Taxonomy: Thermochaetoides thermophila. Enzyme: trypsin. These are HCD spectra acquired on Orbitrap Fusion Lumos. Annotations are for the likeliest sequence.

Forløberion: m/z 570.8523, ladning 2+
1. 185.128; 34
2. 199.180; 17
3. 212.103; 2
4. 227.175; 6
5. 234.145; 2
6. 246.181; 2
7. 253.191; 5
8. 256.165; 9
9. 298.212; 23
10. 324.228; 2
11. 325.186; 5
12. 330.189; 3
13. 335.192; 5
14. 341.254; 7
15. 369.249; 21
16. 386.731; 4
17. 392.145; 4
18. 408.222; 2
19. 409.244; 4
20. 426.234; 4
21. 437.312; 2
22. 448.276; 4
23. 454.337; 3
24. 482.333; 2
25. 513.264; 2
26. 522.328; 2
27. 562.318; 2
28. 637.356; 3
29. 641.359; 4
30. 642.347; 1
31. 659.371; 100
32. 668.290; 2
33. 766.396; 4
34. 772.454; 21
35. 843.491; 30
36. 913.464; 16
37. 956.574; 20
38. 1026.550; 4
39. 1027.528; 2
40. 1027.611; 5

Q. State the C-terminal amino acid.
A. Lysine (K).

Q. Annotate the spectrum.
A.
b2 185.128
PN internal 212.103
y2 234.145
ALA internal 256.165
b3 298.212
IPN internal 325.186
y6²⁺ 330.189
y3 335.192
a4 341.254
b4 369.249
y7²⁺ 386.731
PNLT internal 426.234
y4 448.276
a5 454.337
b5 482.333
PNLTS internal 513.264
y5 562.318
y6-H2O 641.359
y6-NH3 642.347
y6 659.371
y7 772.454
y8 843.491
y9 956.574
y10 1027.611

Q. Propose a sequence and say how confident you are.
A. LALAIPNLTSK (almost certain)
Likely interfering peptide: ILFEDIYVK (2+), giving b2 227.175, y2 246.181, y3 409.244, y4 522.328, y5 637.356, y6 766.396, y7 913.464, y8 1026.550